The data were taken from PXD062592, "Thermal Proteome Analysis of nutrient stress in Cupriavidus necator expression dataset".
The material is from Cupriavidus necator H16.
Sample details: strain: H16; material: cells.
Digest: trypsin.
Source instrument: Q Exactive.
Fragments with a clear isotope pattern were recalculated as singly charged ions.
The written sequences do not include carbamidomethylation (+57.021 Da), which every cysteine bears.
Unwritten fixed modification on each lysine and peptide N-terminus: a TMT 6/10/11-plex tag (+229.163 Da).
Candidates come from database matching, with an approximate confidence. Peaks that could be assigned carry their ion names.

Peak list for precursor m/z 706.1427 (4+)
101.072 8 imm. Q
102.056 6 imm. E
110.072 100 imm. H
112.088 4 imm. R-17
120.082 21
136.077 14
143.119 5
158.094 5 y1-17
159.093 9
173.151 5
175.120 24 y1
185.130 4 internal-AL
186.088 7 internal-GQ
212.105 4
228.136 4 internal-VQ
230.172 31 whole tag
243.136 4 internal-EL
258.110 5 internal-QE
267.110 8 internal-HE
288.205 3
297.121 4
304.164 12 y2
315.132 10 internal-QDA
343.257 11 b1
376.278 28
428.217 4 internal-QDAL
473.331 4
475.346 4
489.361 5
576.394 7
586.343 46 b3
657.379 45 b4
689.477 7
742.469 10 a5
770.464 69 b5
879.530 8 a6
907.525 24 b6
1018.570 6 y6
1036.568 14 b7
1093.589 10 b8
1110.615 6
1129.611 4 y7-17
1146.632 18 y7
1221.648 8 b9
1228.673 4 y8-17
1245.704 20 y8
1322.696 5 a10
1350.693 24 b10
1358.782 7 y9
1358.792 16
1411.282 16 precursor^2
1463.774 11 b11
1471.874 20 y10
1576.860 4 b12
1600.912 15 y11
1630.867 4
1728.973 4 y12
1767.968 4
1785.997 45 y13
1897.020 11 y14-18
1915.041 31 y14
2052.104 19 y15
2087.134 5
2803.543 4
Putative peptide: IQDALHEGQELIVQVEKEER (99%)
Modifications: only the fixed ones
Formula: C117[13C]8H207N31[15N]2O40
Mass error: +1.1 ppm
Share of listed intensity explained: 82%
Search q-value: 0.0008
Taxon: Cupriavidus necator